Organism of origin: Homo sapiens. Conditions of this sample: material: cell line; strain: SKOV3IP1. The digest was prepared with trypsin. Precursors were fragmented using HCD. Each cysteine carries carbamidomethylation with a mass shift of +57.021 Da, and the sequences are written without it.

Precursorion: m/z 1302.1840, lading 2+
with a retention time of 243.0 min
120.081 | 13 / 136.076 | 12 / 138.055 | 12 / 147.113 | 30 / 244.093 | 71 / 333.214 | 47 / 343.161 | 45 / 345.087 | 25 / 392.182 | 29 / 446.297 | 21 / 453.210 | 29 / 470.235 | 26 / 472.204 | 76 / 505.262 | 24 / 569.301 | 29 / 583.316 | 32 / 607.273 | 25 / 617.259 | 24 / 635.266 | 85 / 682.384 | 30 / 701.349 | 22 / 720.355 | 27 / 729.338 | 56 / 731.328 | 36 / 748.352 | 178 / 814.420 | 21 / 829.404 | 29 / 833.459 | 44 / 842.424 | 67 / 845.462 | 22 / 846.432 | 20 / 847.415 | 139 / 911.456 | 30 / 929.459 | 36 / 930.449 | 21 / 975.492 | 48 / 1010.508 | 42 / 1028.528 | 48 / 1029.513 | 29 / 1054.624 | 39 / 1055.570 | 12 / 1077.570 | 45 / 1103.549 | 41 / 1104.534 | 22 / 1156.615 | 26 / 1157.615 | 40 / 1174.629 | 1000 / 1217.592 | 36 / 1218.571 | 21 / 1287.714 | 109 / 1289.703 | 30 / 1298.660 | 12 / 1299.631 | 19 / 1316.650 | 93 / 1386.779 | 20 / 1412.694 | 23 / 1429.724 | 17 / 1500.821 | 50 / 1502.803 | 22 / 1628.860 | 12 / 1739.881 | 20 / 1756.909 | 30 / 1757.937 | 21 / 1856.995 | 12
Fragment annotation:
- y1, 147.113
- y3, 333.214
- y4, 446.297
- y7, 833.459
- y9, 1077.570
- y10, 1174.629
- y11, 1287.714
- y12, 1386.779
- y13, 1500.821
- y14, 1628.860
- b2, 244.093
- b3, 343.161
- b4, 472.204
- b5, 635.266
- b6, 748.352
- b7, 847.415
- b8, 975.492
- b9, 1103.549
- b10, 1217.592
- b11, 1316.650
- b12, 1429.724
- y10-H2O, 1156.615
- y10-NH3, 1157.615
- b5-H2O, 617.259
- b6-NH3, 731.328
- b7-H2O, 829.404
- b11-NH3, 1299.631
- b12-NH3, 1412.694
- a5, 607.273
- a6, 720.355
- int VEY, 392.182
- int VQQN, 470.235
- int PPFCNL, 729.338
- imm. F, 120.081
- imm. Y, 136.076
Ranking:
#1 DQVEYLVQQNVIPPFCNLLSVK 0.99
Chemical formula: C118H187N29O35S; Mass error: +2.7 ppm; Intensity explained: 77%; Species: Homo sapiens